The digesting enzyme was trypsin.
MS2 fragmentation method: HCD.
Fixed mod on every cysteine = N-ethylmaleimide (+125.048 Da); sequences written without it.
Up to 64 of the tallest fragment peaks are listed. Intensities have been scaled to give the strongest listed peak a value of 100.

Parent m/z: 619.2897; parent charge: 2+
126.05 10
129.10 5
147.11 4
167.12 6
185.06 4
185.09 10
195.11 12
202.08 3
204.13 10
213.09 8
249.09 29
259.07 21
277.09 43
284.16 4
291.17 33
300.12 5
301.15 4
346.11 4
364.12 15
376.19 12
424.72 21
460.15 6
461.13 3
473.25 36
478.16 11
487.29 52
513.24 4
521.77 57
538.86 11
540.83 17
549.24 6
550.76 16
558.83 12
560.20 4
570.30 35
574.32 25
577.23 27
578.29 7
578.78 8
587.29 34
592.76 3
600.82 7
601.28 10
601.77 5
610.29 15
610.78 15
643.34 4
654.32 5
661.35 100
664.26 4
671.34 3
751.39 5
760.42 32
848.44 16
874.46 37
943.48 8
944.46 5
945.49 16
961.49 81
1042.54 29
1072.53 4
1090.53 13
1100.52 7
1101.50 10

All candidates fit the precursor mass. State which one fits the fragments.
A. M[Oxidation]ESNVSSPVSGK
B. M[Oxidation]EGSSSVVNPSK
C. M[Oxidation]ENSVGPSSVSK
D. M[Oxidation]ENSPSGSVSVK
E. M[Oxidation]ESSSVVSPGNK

Final answer: A, M[Oxidation]ESNVSSPVSGK. Totals of matched b and y ions: 15 for A, 4 for B, 8 for C, 6 for D and 6 for E.

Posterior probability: 99%
Fragment assignments: y1-H2O+ = 129.10; y1+ = 147.11; int SP = 185.09; int SN = 202.08; y2+ = 204.13; b2-CH4SO+ = 213.09; a2+ = 249.09; b2-H2O+ = 259.07; b2+ = 277.09; int SPV = 284.16; y3+ = 291.17; b3-CH4SO+ = 300.12; int SNV = 301.15; b3-H2O+ = 346.11; b3+ = 364.12; b4-H2O+ = 460.15; b4-NH3+ = 461.13; b4+ = 478.16; y5+ = 487.29; a5+ = 549.24; b5-NH3+ = 560.20; y6+ = 574.32; b5+ = 577.23; parent-CH4SO++ = 587.29; parent-H2O++ = 610.29; parent-NH3++ = 610.78; y7-H2O+ = 643.34; y7+ = 661.35; b6+ = 664.26; y8+ = 760.42; y9+ = 874.46; y10-H2O+ = 943.48; y10-NH3+ = 944.46; y10+ = 961.49; y11-H2O+ = 1072.53; y11+ = 1090.53